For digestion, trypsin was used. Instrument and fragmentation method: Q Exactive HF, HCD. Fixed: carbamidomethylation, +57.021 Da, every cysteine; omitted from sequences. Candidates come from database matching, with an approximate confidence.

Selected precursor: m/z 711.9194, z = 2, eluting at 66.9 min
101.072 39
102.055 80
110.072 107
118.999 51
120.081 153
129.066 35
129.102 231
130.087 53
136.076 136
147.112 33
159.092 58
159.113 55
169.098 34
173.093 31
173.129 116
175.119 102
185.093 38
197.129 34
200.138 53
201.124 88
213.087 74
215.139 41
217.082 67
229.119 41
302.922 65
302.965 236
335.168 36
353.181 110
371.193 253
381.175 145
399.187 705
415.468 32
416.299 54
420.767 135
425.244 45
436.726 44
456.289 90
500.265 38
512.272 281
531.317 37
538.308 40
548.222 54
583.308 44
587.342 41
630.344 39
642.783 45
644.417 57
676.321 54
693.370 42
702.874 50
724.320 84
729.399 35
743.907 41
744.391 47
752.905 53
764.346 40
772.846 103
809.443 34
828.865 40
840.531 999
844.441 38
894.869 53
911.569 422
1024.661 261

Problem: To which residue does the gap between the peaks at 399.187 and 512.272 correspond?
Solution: Delta = 113.085; match: leucine or isoleucine (L/I) (residue mass 113.084).

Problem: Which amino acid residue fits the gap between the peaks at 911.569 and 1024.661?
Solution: The interval measures 113.092 and matches leucine or isoleucine (L/I), residue mass 113.084.

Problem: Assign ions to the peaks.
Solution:
y1: 175.119
y3: 416.299
y5: 644.417
y7: 840.531
y7++: 420.767
y8: 911.569
y8++: 456.289
y9: 1024.661
b4: 399.187
b5: 512.272
b6: 583.308
b4-H2O: 381.175
a4: 371.193
internal AP: 169.098
internal TV-CO: 173.129
internal PV: 197.129
internal TV: 201.124
internal ID: 229.119
imm Q: 101.072

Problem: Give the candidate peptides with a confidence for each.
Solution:
1. [Gln->pyro-Glu]-QSTVLAPVIDLKR | 99%

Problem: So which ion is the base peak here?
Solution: Identity of m/z 840.531: y7 - the last 7 residues (PVIDLKR), charge 1+.

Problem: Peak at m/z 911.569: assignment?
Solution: At m/z 911.569: y8, corresponding to the last 8 residues (APVIDLKR), charge 1+.